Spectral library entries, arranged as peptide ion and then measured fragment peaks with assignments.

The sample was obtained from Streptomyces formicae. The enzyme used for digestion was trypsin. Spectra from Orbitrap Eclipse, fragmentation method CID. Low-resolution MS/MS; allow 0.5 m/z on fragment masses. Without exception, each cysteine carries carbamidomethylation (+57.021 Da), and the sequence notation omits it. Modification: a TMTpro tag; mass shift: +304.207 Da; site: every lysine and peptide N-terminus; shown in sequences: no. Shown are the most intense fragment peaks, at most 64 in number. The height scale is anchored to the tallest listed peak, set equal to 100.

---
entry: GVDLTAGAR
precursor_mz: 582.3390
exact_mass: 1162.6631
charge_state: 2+
mass: [175.1, 230.1, 233.1, 274.2, 275.2, 286.1, 357.2, 362.1, 374.2, 386.8, 395.6, 418.3, 422.3, 431.3, 458.3, 459.8, 461.3, 475.4, 529.3, 544.4, 547.1, 551.4, 560.4, 561.4, 564.3, 570.3, 571.3, 573.4, 573.9, 576.3, 588.4, 589.3, 590.4, 689.4, 703.4, 790.5, 802.4, 842.7, 843.5, 859.5, 861.4, 861.7, 889.5, 890.5, 891.4, 918.5, 931.5, 932.4, 934.5, 989.6, 990.5, 991.6, 1002.5, 1003.0, 1003.6, 1004.6, 1005.6, 1006.6, 1007.5, 1008.6, 1009.5, 1031.5, 1033.6, 1034.6]
ab: [7, 4, 3, 40, 16, 4, 8, 6, 3, 7, 3, 5, 7, 3, 3, 11, 5, 3, 3, 3, 18, 3, 16, 10, 10, 4, 3, 35, 3, 100, 98, 6, 3, 8, 9, 14, 4, 3, 6, 7, 8, 8, 21, 75, 3, 8, 6, 3, 11, 20, 3, 4, 26, 5, 71, 20, 25, 58, 53, 57, 42, 3, 3, 4]
ion: ["y1", null, null, null, null, "y3-NH3", "y4-NH3", "b1", "y4", null, null, null, null, null, "y5-NH3", null, "b2", "y5", null, null, null, null, null, null, null, "y6-H2O", null, "precursor-H2O^2", null, "b3", "y6", "y6 isotope", null, "b4", "y7", "b5", "y8", null, "b6-H2O", null, "b6", null, null, null, null, "b7", null, null, null, "b8", "b8 isotope", null, null, null, null, null, null, null, null, null, null, null, null, null]
Confidence in the match: firm

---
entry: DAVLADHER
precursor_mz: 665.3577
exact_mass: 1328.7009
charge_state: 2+
mass: [321.2, 402.1, 406.1, 420.2, 424.1, 441.2, 441.7, 442.2, 460.7, 491.2, 496.2, 517.3, 532.4, 556.3, 578.3, 580.2, 587.3, 589.5, 590.3, 598.7, 612.9, 621.3, 626.4, 629.4, 630.3, 632.3, 634.3, 634.7, 635.4, 637.4, 638.8, 643.3, 644.8, 647.3, 648.1, 648.5, 650.6, 653.4, 656.3, 656.9, 703.3, 740.3, 774.5, 787.9, 788.4, 839.3, 889.1, 889.5, 890.6, 910.5, 911.4, 1026.4, 1100.5, 1155.6, 1156.6, 1168.5, 1169.6, 1170.5, 1171.5, 1172.6, 1173.5, 1174.5, 1175.6, 1176.7]
ab: [3, 3, 3, 21, 3, 92, 3, 4, 3, 3, 4, 5, 13, 3, 6, 4, 4, 4, 9, 3, 3, 3, 4, 5, 13, 3, 7, 4, 13, 8, 6, 5, 8, 43, 9, 6, 5, 4, 64, 28, 5, 4, 5, 6, 9, 4, 3, 100, 8, 25, 5, 4, 5, 14, 8, 4, 23, 14, 12, 20, 16, 23, 18, 3]
ion: [null, null, null, "b1", "y3-NH3", "y3", null, null, null, "b2", null, null, null, "y4", null, null, null, null, "b3", null, null, null, null, null, null, null, null, null, null, null, null, null, null, null, null, null, null, null, "precursor-H2O^2", null, "b4", "y6", "b5", null, null, null, null, "b6", "b6 isotope", "y8", "y8 isotope", "b7", null, "b8", "b8 isotope", null, null, null, null, null, null, null, null, null]
Confidence in the match: firm

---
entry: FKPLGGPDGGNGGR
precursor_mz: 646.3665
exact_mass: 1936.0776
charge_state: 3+
mass: [388.2, 428.8, 442.8, 443.3, 451.3, 452.2, 517.3, 518.2, 547.9, 567.7, 576.4, 576.8, 604.9, 605.4, 607.6, 608.3, 611.4, 616.2, 616.9, 617.3, 619.8, 620.5, 625.0, 625.4, 628.3, 632.3, 635.2, 637.3, 637.8, 704.5, 705.5, 710.9, 711.5, 729.3, 743.3, 743.9, 786.3, 817.3, 825.0, 843.2, 853.6, 854.4, 854.9, 880.5, 881.9, 882.4, 882.8, 884.6, 888.4, 889.0, 889.5, 890.0, 890.4, 891.0, 891.5, 892.0, 892.5, 903.5, 904.4, 905.4, 1053.5, 1054.5, 1263.6, 1264.6]
ab: [5, 6, 55, 11, 5, 15, 68, 9, 27, 5, 10, 7, 18, 18, 7, 9, 5, 6, 12, 13, 7, 7, 7, 5, 9, 5, 5, 10, 9, 15, 5, 66, 37, 11, 19, 13, 7, 6, 6, 9, 5, 15, 10, 5, 8, 6, 8, 5, 23, 69, 46, 28, 70, 100, 80, 54, 26, 5, 7, 5, 39, 17, 5, 5]
ion: [null, null, "b2^2", null, null, "b1", "y6", "y6 isotope", "b4^2", null, "b5^2", null, null, "b6^2", null, null, null, null, null, null, null, null, null, null, null, "y7", null, null, null, null, null, "b8^2", null, "y8", "y13^2", null, "y9", null, "b11^2", "y10", "b12^2", null, null, null, "b13^2", null, null, "b2", null, null, null, null, null, null, null, null, null, null, null, null, "y12", "y12 isotope", null, null]
Confidence in the match: firm

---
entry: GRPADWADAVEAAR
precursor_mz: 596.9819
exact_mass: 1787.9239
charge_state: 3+
mass: [274.1, 317.2, 352.7, 365.2, 400.6, 401.2, 401.7, 416.2, 451.3, 483.3, 494.2, 502.8, 503.4, 512.3, 512.8, 524.1, 529.7, 544.2, 545.3, 559.3, 562.2, 570.5, 578.0, 578.8, 586.9, 587.3, 587.9, 591.0, 616.4, 617.4, 622.8, 645.5, 648.3, 672.3, 672.8, 681.2, 681.7, 731.4, 736.9, 737.4, 772.4, 777.4, 784.5, 807.8, 808.4, 814.3, 814.8, 815.4, 815.9, 816.3, 816.9, 817.4, 817.9, 818.3, 918.5, 919.5, 988.5, 989.4, 1032.6, 1033.4, 1035.6, 1036.5, 1037.6, 1038.5]
ab: [7, 8, 5, 6, 6, 100, 14, 6, 9, 4, 4, 8, 7, 5, 5, 4, 9, 5, 9, 7, 6, 5, 13, 4, 5, 52, 40, 7, 37, 6, 9, 7, 4, 8, 4, 9, 8, 8, 33, 16, 12, 5, 5, 12, 14, 6, 25, 28, 13, 28, 42, 34, 25, 11, 5, 15, 41, 12, 6, 5, 7, 11, 12, 10]
ion: [null, "y3", null, null, null, null, "y8^2", null, null, null, null, null, null, null, null, null, "b7^2", null, "y5", null, null, null, null, null, null, "b8^2 or a3", "y11^2", null, "y6", "y6 isotope", "b9^2", null, null, "b10^2", null, null, null, "y7", "b11^2", null, "b12^2", null, null, null, "b13^2", null, null, null, null, null, null, null, null, null, null, null, "y9", "y9 isotope", null, null, null, null, null, null]
Confidence in the match: firm

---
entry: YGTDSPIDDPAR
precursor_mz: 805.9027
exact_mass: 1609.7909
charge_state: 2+
mass: [325.2, 326.1, 342.8, 343.2, 343.8, 344.2, 440.2, 441.2, 451.4, 458.2, 459.2, 468.3, 573.3, 626.3, 697.4, 706.4, 734.5, 741.4, 742.1, 742.4, 749.5, 755.7, 774.3, 774.7, 776.6, 778.4, 783.3, 783.7, 788.4, 793.6, 794.0, 796.9, 797.3, 828.4, 863.4, 870.4, 871.3, 985.4, 1038.4, 1086.5, 1104.3, 1135.5, 1143.5, 1153.6, 1154.5, 1250.6, 1268.6, 1269.6, 1279.7, 1306.6, 1381.7, 1436.6, 1437.7, 1449.6, 1450.6, 1451.8, 1452.7, 1453.6, 1453.9, 1454.7, 1455.7, 1456.2, 1456.7, 1483.7]
ab: [3, 3, 2, 52, 2, 1, 3, 1, 2, 20, 1, 8, 2, 2, 2, 5, 1, 49, 3, 3, 2, 1, 1, 1, 1, 1, 2, 3, 3, 2, 4, 8, 2, 6, 2, 46, 7, 2, 4, 1, 1, 1, 12, 45, 6, 4, 100, 13, 1, 2, 3, 3, 1, 2, 4, 2, 2, 1, 1, 18, 30, 1, 6, 1]
ion: ["y3-H2O", "y3-NH3", null, "y3", null, null, null, null, null, "y4", "y4 isotope", "b1", null, "b3", null, null, null, "b4", null, null, null, null, null, null, null, null, "y7", null, null, null, null, "precursor-H2O^2", null, "b5", null, "y8", "y8 isotope", "y9", "b7", null, null, null, "y11", "b8", "b8 isotope", "b9-H2O", "b9", "b9 isotope", null, null, null, "b11", "b11 isotope", null, null, null, null, null, null, null, null, null, null, null]
Confidence in the match: firm